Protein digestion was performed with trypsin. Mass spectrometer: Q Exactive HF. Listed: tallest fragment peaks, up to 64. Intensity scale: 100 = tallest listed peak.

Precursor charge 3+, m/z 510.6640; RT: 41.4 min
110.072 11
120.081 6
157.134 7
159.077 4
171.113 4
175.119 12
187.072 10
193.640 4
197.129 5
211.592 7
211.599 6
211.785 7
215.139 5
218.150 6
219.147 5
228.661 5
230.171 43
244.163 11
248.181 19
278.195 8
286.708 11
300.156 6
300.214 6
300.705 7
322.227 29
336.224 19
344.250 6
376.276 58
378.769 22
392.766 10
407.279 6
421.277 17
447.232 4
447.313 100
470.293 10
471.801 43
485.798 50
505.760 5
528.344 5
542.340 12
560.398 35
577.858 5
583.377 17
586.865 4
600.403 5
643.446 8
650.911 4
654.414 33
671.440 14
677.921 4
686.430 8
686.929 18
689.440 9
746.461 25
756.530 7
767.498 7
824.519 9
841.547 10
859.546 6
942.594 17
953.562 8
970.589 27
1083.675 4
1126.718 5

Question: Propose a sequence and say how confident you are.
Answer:
1. (+229.16)-RTIALGELAK(+229.16), confident

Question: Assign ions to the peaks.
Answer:
- 159.077: internal GE-CO
- 171.113: internal LG
- 187.072: internal GE
- 193.640: b1²⁺
- 197.129: internal TI-H2O
- 215.139: internal TI
- 230.171: tag ion
- 244.163: b2²⁺
- 300.156: internal LGE
- 300.705: b3²⁺
- 336.224: b4²⁺
- 376.276: y1
- 392.766: b5²⁺
- 421.277: b6²⁺
- 447.313: y2
- 470.293: b2-NH3
- 485.798: b7²⁺
- 542.340: b8²⁺
- 560.398: y3
- 577.858: b9²⁺
- 583.377: b3-NH3
- 600.403: b3
- 643.446: a4
- 654.414: b4-NH3
- 671.440: b4
- 689.440: y4
- 746.461: y5
- 767.498: b5-NH3
- 824.519: b6-NH3
- 841.547: b6
- 859.546: y6
- 942.594: a7
- 953.562: b7-NH3
- 970.589: b7
- 1083.675: b8

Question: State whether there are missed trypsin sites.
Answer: Yes: after R1 (1 in all).

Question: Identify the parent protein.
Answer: Trigger factor (tig, Q935Z3), residues 366 to 375 (shared; other genes: 1).

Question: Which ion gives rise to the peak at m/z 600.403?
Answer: m/z 600.403 is labelled b3, which refers to the first 3 residues (RTI), charge 1+.